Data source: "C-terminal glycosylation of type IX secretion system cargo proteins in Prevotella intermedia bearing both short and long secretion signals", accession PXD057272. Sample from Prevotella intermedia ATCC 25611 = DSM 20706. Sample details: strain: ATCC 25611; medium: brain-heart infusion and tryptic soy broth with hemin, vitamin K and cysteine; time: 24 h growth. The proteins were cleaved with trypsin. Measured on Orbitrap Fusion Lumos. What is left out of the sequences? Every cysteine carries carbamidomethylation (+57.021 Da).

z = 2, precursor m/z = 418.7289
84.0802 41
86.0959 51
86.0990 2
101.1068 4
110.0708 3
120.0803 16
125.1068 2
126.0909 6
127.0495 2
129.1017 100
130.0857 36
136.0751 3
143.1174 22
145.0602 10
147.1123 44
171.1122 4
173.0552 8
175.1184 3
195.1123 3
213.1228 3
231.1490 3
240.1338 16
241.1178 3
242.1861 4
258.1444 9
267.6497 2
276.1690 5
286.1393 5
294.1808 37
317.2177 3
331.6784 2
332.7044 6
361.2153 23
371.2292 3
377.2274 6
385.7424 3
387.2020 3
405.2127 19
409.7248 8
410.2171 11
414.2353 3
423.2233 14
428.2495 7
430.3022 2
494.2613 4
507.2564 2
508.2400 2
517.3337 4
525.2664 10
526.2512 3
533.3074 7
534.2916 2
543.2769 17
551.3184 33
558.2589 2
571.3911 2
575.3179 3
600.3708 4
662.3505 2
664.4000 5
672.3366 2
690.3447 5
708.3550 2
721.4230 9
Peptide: DGIKEFK
Match confidence: secure
Share of listed intensity explained: 86%; Bond coverage: 6 of 6; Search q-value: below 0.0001; Protein match: Outer membrane protein beta-barrel domain-containing protein (D2S45_01605, A0A3R7XLW1); Protein's organism: Prevotella intermedia; Precursor neutral mass: 835.443 Da; Stretches of unproven order: none
Ion assignments:
* 84.0802 = imm(K-NH3)
* 86.0959 = imm(L/I)
* 101.1068 = imm(K)
* 120.0803 = imm(F)
* 129.1017 = y1-H2O
* 130.0857 = y1-NH3
* 143.1174 = GI-CO internal
* 145.0602 = a2
* 147.1123 = y1
* 171.1122 = GI internal
* 173.0552 = b2
* 242.1861 = IK internal
* 258.1444 = a3
* 267.6497 = y4-NH3++
* 276.1690 = y2-H2O
* 286.1393 = b3
* 294.1808 = y2
* 332.7044 = y5++
* 361.2153 = y6++
* 371.2292 = IKE internal
* 405.2127 = y3-H2O
* 409.7248 = parent-H2O++
* 410.2171 = parent-NH3++
* 414.2353 = b4
* 423.2233 = y3
* 428.2495 = GIKE internal
* 525.2664 = b5-H2O
* 526.2512 = b5-NH3
* 533.3074 = y4-H2O
* 534.2916 = y4-NH3
* 543.2769 = b5
* 551.3184 = y4
* 662.3505 = a6
* 664.4000 = y5
* 672.3366 = b6-H2O
* 690.3447 = b6
* 721.4230 = y6